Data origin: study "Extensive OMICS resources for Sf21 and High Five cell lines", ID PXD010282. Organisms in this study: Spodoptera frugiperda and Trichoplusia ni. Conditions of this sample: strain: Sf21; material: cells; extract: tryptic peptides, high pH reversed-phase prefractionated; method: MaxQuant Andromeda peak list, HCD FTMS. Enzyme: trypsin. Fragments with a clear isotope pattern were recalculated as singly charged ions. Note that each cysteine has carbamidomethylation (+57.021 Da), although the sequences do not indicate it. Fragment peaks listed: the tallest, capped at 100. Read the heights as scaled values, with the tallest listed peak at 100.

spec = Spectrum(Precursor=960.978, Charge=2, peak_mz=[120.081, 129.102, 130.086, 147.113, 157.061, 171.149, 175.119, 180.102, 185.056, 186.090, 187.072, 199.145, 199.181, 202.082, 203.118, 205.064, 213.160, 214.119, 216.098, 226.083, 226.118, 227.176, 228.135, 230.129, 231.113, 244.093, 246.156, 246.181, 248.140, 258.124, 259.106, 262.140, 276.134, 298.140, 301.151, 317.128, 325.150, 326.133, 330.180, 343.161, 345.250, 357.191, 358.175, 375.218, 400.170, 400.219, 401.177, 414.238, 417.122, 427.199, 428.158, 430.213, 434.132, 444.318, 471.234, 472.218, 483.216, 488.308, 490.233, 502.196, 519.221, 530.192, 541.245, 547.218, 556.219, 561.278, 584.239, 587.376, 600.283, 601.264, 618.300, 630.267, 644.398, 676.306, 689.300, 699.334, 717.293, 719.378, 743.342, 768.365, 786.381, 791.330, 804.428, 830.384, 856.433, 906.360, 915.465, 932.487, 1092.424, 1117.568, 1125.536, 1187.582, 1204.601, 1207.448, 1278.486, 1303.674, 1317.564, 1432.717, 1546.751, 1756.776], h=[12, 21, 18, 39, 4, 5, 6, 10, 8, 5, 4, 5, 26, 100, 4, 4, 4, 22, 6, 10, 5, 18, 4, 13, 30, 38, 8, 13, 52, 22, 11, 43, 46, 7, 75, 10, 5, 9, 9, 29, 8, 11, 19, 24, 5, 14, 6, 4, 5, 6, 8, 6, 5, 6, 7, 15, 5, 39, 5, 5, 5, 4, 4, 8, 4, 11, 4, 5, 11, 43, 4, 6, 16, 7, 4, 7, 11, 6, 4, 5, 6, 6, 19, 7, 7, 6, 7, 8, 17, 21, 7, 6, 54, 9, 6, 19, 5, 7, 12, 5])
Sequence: QFVNEVSGQQCGVILDK
P(correct): 99%
Runners-up: -
Formula: C82H133N23O28S; Calculated mass: 1919.9411 Da; Bond coverage: 12 of 16; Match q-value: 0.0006; Neutral mass: 1919.941 Da
Peak labels:
* 120.081 = imm. F
* 129.102 = y1-H2O
* 130.086 = y1-NH3
* 147.113 = y1
* 199.181 = internal-IL-CO
* 213.160 = internal-VI
* 214.119 = internal-VN
* 216.098 = internal-NE-CO
* 226.083 = internal-NE-H2O
* 227.176 = internal-IL
* 244.093 = internal-NE
* 248.140 = a2
* 258.124 = b2-H2O
* 259.106 = b2-NH3
* 262.140 = y2
* 276.134 = b2
* 317.128 = internal-CGV
* 325.150 = internal-VNE-H2O
* 343.161 = internal-VNE
* 357.191 = b3-H2O
* 358.175 = b3-NH3
* 401.177 = internal-SGQQ
* 430.213 = internal-CGVI
* 471.234 = b4-H2O
* 472.218 = b4-NH3
* 488.308 = y4
* 490.233 = internal-FVNE
* 587.376 = y5
* 600.283 = b5-H2O
* 601.264 = b5-NH3
* 644.398 = y6
* 786.381 = b7-H2O
* 804.428 = y7
* 915.465 = y8-NH3
* 932.487 = y8
* 1117.568 = y10
* 1187.582 = y11-NH3
* 1204.601 = y11
* 1303.674 = y12
* 1317.564 = b12-NH3
* 1432.717 = y13